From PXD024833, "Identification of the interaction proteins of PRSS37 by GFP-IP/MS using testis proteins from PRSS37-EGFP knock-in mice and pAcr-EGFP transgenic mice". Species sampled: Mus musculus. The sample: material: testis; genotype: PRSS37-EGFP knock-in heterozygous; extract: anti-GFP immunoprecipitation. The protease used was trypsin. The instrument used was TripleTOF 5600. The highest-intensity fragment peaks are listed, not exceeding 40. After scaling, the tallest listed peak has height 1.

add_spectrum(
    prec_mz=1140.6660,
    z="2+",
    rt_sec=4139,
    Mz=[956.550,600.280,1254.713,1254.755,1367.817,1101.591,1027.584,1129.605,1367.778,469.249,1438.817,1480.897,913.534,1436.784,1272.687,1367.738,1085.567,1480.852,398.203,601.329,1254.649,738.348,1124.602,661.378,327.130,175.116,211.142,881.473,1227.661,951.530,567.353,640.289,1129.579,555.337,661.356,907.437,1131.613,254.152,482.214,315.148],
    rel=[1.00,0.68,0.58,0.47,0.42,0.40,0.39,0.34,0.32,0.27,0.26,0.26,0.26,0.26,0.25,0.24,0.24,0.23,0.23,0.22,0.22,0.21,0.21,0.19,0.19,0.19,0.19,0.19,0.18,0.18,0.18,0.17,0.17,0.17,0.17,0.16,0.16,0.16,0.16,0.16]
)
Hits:
#1 ALLSSLSGALLLNAPVVSITQGR (fairly confident, 90%)
Chemical formula: C101H178N28O31 | Monoisotopic mass: 2279.3213 Da | Precursor mass error: -1.7 ppm | Matched intensity: 33% | Protein match: L-amino-acid oxidase (Il4i1, O09046) | Location: 271-293 | Precursor neutral mass: 2279.317 Da | Order taken from the database: A1-A9, L12-N13, P15-V17, S18-G22
Fragment annotation: 175.116 y1, 567.353 b6-H2O, 661.356 y6, 913.534 b10, 956.550 y9, 1027.584 y10, 1124.602 y11-NH3, 1254.713 y12, 1367.817 y13, 1480.897 y14